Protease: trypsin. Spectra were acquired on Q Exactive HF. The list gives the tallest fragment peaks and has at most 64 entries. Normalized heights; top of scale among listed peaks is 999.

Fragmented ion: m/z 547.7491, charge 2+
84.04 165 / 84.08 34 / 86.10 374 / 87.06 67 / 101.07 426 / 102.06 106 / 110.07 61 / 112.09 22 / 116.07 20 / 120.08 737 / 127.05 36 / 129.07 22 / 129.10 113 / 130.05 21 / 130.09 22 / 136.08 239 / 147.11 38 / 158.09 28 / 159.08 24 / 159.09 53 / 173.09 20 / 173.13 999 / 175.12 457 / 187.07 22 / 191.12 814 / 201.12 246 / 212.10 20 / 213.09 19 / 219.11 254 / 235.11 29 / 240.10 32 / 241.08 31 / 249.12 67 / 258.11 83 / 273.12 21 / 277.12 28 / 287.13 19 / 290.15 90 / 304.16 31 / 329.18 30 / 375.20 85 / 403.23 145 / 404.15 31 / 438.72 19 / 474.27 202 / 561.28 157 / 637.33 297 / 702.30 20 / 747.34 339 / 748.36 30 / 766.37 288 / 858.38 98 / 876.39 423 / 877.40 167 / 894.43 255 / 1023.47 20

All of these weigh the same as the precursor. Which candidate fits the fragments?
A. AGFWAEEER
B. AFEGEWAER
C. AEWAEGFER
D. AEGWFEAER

The answer is B.

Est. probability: 0.99
Peaks accounted for:
84.04	immonium E-H2O
102.06	immonium E
112.09	immonium R-NH3
120.08	immonium F
158.09	y(1)-NH3
159.08	int EG-CO
159.09	immonium W
175.12	y(1)
187.07	int EG
191.12	a(2)
219.11	b(2)
249.12	int FE-CO
277.12	int FE
287.13	y(2)-NH3
304.16	y(2)
375.20	y(3)
561.28	y(4)
747.34	y(6)
858.38	y(7)-H2O
876.39	y(7)
Probably co-isolated: SLQEYALDR, charge 2, m/z 547.78; its peaks: b(2) 201.12, y(2) 290.15, b(3) 329.18, y(3) 403.23, y(4) 474.27, y(5) 637.33, y(6) 766.37, y(7) 894.43